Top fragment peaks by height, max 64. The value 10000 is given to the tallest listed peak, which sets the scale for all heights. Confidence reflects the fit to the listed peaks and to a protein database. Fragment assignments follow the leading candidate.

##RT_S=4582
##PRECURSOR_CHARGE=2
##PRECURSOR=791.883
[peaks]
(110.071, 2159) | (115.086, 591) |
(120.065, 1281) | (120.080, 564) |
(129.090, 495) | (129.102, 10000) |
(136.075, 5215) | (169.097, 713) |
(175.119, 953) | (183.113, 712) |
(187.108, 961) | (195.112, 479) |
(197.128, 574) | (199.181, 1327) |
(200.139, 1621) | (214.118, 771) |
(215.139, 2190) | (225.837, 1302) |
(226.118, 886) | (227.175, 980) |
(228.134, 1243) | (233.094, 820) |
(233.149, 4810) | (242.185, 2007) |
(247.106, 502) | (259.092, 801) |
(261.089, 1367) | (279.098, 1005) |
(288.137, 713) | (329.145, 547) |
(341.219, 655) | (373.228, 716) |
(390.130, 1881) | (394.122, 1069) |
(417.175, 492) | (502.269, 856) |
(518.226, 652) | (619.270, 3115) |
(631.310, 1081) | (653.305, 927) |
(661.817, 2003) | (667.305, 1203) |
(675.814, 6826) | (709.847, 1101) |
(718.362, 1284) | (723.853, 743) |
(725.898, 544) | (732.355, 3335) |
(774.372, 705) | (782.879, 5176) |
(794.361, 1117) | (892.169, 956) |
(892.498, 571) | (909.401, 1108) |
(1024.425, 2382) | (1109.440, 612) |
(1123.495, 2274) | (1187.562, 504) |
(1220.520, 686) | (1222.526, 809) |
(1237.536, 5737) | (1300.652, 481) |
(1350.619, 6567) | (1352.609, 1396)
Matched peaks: {"y1 +T": 120.07, "y2 +L": 233.15, "b2 +LK": 242.19, "b3 +M": 373.23, "b4 +E": 502.27, "b5 +E": 631.31, "b7 +YD": 909.40, "b8 +D": 1024.43, "b9 +V": 1123.50, "b10 +N": 1237.54, "b10 2+": 619.27, "b11 +L": 1350.62, "b11 2+": 675.81, "b12 2+ +L": 732.36, "y2-H2O": 215.14, "b10-NH3": 1220.52, "b11-NH3 2+": 667.31, "p-H2O 2+": 782.88, "internal LL-CO": 199.18, "internal NL-CO": 200.14, "internal VN": 214.12, "internal LL": 227.18, "internal NL": 228.13, "internal ME-CO": 233.09, "internal EE": 259.09, "internal ME": 261.09, "internal YD": 279.10, "internal DVN": 329.15, "internal NLL": 341.22, "internal MEE": 390.13, "internal YDD": 394.12, "internal KMEE": 518.23, "immonium Y": 136.08}
Peptide candidates: {"LKMEEYDDVNLLT": "99%"}
Modifications: none
Share of listed intensity explained: 67%
Cleavages seen: 10 of 12
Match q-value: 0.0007
Taxon: Homo sapiens
Observed mass: 1581.751 Da
Cleavage: one end was not made by the enzyme

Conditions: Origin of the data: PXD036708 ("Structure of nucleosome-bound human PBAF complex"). Sampled organism(s): Homo sapiens. The sample: strain: Expi293F; material: purified recombinant PBAF complex bound to acetylated nucleosome; treatment: DSS cross-linking with ADP-BeF3. Protease used: trypsin. Instrument: Q Exactive, HCD.